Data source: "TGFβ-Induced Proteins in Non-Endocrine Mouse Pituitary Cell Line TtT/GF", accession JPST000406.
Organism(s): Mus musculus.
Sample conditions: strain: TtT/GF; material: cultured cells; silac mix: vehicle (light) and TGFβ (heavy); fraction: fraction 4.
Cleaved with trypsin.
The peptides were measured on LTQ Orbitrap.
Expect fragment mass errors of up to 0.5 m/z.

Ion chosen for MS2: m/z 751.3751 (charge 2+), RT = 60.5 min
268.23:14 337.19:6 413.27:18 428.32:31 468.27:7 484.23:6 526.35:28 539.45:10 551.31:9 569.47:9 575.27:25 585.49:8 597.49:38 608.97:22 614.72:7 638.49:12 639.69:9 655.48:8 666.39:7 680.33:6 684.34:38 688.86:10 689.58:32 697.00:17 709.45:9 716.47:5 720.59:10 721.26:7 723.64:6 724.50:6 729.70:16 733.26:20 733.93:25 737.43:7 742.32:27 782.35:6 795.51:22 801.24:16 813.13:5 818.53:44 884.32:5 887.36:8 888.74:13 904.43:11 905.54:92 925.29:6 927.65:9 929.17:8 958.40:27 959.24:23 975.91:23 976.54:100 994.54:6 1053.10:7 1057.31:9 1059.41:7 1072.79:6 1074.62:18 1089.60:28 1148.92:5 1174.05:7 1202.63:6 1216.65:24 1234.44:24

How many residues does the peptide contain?
It contains 13 residues.

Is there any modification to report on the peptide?
Yes. Modification list: carbamidomethylation on C11 and a heavy SILAC label on R13.

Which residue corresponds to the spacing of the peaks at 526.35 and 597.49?
Measured gap 71.14 versus residue mass 71.04: a match to alanine (A).

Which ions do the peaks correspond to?
- 268.23: y2 +SR(+6)
- 428.32: y3 +C(cam)
- 575.27: y4 +F
- 689.58: y5 +N
- 818.53: y6 +E
- 905.54: y7 +S
- 976.54: y8 +A
- 1089.60: y9 +I
- 1202.63: y10 +L
- 413.27: b4
- 526.35: b5 +I
- 597.49: b6 +A
- 684.34: b7 +S
- 927.65: b9 +EN
- 1074.62: b10 +F
- 1234.44: b11 +C(cam)
- 887.36: y7-H2O
- 795.51: b8-H2O
- 1216.65: b11-H2O
- 569.47: a6
- 742.32: p-H2O++

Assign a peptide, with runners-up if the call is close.
GLELIASENFC(cam)SR(+6) (0.99)